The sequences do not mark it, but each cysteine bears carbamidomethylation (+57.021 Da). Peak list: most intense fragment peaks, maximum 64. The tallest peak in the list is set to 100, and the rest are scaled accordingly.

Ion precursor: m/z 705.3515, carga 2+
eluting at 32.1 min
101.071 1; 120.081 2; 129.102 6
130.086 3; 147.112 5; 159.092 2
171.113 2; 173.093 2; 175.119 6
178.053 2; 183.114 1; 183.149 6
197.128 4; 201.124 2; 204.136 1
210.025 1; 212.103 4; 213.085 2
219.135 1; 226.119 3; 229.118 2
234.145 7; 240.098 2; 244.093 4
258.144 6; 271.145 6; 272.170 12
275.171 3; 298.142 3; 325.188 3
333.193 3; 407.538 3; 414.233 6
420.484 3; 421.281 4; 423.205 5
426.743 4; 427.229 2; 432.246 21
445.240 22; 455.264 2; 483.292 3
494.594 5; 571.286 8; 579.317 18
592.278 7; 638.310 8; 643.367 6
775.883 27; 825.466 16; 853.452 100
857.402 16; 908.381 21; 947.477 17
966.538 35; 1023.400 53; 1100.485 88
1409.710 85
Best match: VPLNEYDFPTSK
Certainty: 99%
Runners-up: none found
PTMs: none
Calculated mass: 1408.6874 Da
Precursor error: +0.7 ppm
Bonds covered: 7 of 11
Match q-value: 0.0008
Protein match: ATP-dependent RNA helicase (CHLRE_07g314900v5, A0A2K3DIM4)
Position in protein: 601-612
Precursor neutral mass: 1408.688 Da
Residues whose order the peaks leave open: V1-P2, N4-E5, Y6-D7, P9-T10
Fragment matches:
m/z 120.081: F immonium
m/z 129.102: y1-H2O
m/z 130.086: y1-NH3
m/z 147.112: y1
m/z 197.128: b2
m/z 234.145: y2
m/z 325.188: PLN internal
m/z 414.233: y4-H2O
m/z 432.246: y4
m/z 579.317: y5
m/z 857.402: y7
m/z 1100.485: y9

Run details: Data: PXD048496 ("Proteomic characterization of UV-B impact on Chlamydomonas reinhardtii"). The biological source of the sample is Chlamydomonas reinhardtii. Sample conditions: material: cells, membrane-enriched pellet; treatment: UV-B; time: 16 h; medium: High Salt Medium. enzyme=trypsin. The experiment used Q Exactive HF as its mass spectrometer.